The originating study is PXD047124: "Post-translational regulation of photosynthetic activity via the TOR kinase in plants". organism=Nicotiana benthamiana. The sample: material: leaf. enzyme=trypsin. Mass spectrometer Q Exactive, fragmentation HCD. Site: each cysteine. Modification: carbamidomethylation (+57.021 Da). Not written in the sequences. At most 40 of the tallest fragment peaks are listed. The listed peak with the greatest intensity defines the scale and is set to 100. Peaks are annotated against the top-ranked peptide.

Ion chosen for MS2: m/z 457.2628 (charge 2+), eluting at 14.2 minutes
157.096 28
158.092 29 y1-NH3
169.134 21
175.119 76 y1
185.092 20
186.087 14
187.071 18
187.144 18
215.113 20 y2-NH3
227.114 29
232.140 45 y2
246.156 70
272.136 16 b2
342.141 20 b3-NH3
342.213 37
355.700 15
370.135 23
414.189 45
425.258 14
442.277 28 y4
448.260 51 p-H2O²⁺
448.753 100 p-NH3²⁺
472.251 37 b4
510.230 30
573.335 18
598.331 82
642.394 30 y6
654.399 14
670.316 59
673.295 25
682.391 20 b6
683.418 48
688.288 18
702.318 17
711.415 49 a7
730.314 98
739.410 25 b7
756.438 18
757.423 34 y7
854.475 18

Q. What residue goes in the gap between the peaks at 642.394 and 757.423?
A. Subtraction gives 115.029, which matches the residue mass of aspartate (D) (115.027).

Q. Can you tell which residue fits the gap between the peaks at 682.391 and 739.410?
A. A residue mass of 57.021, that of glycine (G), matches the observed gap of 57.019.

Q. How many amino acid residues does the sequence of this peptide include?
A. The peptide is 8 residues long.

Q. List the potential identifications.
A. RDSIPLGR
Probability: 0.98

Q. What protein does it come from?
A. Annexin (X511, O24131, Nicotiana tabacum), residues 284 to 291.

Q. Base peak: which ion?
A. mz=448.753; ion=p-NH3²⁺; description=the whole peptide after loss of ammonia